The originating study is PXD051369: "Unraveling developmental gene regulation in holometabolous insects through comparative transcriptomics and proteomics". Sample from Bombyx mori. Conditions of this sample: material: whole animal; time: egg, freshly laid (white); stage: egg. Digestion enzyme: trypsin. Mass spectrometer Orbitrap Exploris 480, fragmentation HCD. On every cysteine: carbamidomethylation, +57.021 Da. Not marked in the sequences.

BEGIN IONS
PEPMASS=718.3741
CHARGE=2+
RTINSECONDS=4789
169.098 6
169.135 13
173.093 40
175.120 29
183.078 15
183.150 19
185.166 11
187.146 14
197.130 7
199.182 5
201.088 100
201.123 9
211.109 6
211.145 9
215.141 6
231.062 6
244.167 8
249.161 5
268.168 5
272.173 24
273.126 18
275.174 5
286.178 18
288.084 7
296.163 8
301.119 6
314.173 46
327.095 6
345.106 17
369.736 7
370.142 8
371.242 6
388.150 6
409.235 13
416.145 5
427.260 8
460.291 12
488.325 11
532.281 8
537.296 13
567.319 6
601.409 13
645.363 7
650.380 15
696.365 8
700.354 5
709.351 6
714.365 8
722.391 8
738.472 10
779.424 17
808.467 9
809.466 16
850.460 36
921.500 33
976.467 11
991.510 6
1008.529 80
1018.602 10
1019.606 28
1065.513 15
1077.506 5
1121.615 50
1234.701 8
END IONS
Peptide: TIRPMDFDTIAR
Estimated confidence: highly likely
Theoretical neutral mass: 1434.7289 Da
Precursor error: +3.3 ppm
Bond coverage: 6 of 11
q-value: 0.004
Taxon: Bombyx mori
Stretches of unproven order: T1-I2, P4-D6, F7-D8, I10-A11
Annotated peaks:
175.120	y1
187.146	a2
197.130	b2-18
215.141	b2
371.242	b3
460.291	y4
714.365	b6
722.391	y6
976.467	b8
1065.513	y9
1077.506	b9